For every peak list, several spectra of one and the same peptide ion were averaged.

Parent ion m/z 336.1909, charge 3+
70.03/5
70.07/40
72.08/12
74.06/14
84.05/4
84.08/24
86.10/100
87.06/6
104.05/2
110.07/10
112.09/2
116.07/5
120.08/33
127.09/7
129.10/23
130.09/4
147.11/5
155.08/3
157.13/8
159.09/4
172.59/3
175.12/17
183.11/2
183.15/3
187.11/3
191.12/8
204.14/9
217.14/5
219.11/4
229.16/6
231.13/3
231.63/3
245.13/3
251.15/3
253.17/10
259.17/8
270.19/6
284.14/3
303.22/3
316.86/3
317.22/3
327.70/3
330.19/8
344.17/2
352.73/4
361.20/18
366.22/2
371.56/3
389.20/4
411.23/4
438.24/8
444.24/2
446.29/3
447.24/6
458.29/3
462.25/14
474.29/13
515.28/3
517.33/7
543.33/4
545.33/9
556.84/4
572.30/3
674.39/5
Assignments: 175.12 is y1 | 361.20 is y2 | 462.25 is y3 | 231.63 is y3 2+ | 447.24 is y7 2+ | 270.19 is b2 | 474.29 is b4 | 344.17 is y2-NH3 | 172.59 is y2-NH3 2+ | 444.24 is y3-H2O | 515.28 is y4-H2O | 572.30 is y5-H2O | 438.24 is y7-H2O 2+ | 253.17 is b2-NH3 | 127.09 is b2-NH3 2+ | 446.29 is a4 | 330.19 is parent-H2O 3+ | 74.06 is T immonium | 86.10 is L/I immonium | 112.09 is R-NH3 immonium | 120.08 is F immonium | 159.09 is W immonium
What it could be:
  LRFGATWR, very high, 99%
PTMs: none
Formula: C47H71N15O10
Calculated monoisotopic mass: 1005.5508 Da
Intensity explained: 51%
Cleavages seen: 6 of 7
Protein match: DNA polymerase III subunit alpha (dnaE, P10443)
Organism: Escherichia coli
Order not fixed by the main ion series: F3-G4

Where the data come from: The sample was taken from Escherichia coli. Fragmentation type: HCD.